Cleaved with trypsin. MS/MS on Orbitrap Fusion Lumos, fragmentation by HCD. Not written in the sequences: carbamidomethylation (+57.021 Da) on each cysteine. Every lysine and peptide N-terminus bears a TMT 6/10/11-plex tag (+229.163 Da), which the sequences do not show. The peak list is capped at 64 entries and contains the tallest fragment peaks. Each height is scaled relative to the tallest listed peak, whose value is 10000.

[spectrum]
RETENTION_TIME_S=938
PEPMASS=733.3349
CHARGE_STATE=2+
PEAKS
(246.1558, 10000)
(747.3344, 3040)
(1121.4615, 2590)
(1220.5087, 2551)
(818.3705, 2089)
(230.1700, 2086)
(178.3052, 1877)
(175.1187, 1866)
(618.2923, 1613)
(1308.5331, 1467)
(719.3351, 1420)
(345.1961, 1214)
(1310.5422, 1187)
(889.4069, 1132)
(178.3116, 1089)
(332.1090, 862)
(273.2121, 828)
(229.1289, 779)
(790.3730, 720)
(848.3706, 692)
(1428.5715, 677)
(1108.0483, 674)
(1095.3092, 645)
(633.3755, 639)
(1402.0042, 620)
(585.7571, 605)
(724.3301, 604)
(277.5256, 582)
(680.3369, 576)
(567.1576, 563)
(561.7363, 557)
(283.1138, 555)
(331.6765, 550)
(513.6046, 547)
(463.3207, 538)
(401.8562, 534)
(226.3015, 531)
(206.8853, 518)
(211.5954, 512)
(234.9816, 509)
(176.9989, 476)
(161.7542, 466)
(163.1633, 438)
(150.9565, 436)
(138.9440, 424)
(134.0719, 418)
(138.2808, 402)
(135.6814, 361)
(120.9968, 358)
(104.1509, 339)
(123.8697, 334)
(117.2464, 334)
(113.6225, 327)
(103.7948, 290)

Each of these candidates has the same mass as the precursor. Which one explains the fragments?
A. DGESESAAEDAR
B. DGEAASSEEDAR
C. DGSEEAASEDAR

(C)

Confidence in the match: high, 99%
Fragment annotation: 175.1187 is y1 +R; 246.1558 is y2 +A; 719.3351 is y7; 848.3706 is y8 +E; 1121.4615 is y11 +GSE; 345.1961 is b1 +D; 618.2923 is b4 +GSE; 747.3344 is b5 +E; 818.3705 is b6 +A; 889.4069 is b7 +A; 1220.5087 is b10 +SED; 229.1289 is y2-NH3; 790.3730 is a6; 724.3301 is parent-H2O++; 332.1090 is internal SED; 230.1700 is whole tag